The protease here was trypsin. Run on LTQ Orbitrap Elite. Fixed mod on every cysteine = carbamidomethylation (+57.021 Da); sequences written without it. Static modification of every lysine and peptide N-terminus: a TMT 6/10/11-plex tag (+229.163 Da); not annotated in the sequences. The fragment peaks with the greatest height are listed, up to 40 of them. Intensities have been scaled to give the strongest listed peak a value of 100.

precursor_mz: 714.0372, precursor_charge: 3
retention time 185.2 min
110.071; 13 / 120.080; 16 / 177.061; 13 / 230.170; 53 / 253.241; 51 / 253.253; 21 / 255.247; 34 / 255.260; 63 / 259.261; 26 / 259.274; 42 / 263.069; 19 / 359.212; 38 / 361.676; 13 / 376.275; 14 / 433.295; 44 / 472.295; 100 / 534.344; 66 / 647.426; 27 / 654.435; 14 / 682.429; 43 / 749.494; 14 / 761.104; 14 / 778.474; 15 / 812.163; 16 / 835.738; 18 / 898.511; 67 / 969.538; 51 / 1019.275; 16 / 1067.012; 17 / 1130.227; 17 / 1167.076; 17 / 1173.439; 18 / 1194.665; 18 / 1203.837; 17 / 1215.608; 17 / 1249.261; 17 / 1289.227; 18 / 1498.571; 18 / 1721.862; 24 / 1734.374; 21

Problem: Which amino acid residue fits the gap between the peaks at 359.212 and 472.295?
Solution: Difference 113.083, in line with leucine or isoleucine (L/I) (residue mass 113.084).

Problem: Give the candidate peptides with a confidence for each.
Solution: ELPITDAMDM[Oxidation]MLTGK (high, 85%); else ELPITDAMDMM[Oxidation]LTGK (very low, 10%)

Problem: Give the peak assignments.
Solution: 472.295 is b2; 898.511 is b6; 534.344 is y3; 230.170 is intact tag; 969.538 is b7; 433.295 is y2; 682.429 is b4; 359.212 is b1; 647.426 is y4; 263.069 is internal DM[Oxidation]; 1215.608 is b9; 778.474 is y5; 654.435 is a4; 376.275 is y1

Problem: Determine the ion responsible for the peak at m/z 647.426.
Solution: Ion: y4. m/z: 647.426. Corresponds to the last 4 residues (LTGK), charge 1+.

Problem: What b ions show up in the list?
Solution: b1, b2, b4, b6, b7 and b9.

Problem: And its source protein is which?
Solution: Trifunctional enzyme subunit alpha, mitochondrial (MGAL_10B033388, A0A8B6CMG1), residues 190 to 204.

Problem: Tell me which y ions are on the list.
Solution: y1, y2, y3, y4 and y5.